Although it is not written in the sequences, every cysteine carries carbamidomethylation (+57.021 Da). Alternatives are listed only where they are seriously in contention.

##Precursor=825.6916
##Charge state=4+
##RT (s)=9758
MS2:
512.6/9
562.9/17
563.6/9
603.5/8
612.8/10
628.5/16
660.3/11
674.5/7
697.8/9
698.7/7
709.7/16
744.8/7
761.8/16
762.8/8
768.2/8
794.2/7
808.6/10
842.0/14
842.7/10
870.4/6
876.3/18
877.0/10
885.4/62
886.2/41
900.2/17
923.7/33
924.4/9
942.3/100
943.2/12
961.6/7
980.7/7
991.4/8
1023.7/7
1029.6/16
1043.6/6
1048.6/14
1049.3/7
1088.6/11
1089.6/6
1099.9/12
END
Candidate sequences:
1) DVFGLAASSDQLNVISCQ[Deamidated]GLVTPGRPGISLVK (prob. 60%)
2) DVFGLAASSDQLNVISCQGLVTPGRPGISLVK picked at isotope +1 (prob. 15%)
Observed mass: 3298.737 Da
Labelled peaks, taking the likeliest candidate: 1023.7 (y10), 512.6 (y10++), 562.9 (y11++), 842.0 (y16++), 885.4 (y17++), 942.3 (y18++), 628.5 (y18+++), 991.4 (y19++), 1048.6 (y20++), 900.2 (y26+++), 923.7 (y27+++), 674.5 (b7), 1088.6 (b21++)

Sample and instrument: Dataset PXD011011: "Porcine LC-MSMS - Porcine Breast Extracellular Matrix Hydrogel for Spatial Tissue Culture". The sample was obtained from Sus scrofa domesticus. Sample details: material: decellularized breast fatty tissue extracellular matrix. Protein digestion was performed with trypsin. The peptides were measured on LTQ Orbitrap Elite. Fragment m/z values are accurate only to about 0.5.